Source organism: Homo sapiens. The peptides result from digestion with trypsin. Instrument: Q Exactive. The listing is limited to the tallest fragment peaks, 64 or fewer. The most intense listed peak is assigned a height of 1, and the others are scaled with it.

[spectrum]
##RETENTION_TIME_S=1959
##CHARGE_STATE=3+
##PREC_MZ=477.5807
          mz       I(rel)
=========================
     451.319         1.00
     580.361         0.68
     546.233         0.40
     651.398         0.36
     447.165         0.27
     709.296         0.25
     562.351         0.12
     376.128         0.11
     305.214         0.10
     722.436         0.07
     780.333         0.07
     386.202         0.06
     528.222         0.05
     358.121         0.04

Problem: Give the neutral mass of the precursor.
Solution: 1429.720 Da, which is the difference m/z − 1.00728 multiplied by 3.

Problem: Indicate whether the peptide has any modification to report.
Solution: Yes. Modification(s): carbamidomethylation on C1 and a TMTpro tag on K10.

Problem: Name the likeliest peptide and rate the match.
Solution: C[Carbamidomethyl]SQAVYAAEK[TMTpro]
Probability correct: 99%

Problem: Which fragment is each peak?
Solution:
451.32 → y1
580.36 → y2
546.23 → b5
651.40 → y3
447.17 → b4
709.30 → b6
562.35 → y2-18
376.13 → b3
305.21 → tag ion
722.44 → y4
780.33 → b7
386.20 → int SQAV
528.22 → b5-18
358.12 → b3-18

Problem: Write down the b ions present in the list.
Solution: b3, b4, b5, b6 and b7.

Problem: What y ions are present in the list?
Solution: y1, y2, y3 and y4.

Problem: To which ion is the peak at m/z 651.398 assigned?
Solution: m/z 651.398 represents y3, namely the last 3 residues (AEK), charge 1+.

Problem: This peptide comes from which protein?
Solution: Cysteine and glycine-rich protein 1 (CSRP1, P21291), residues 122 to 131.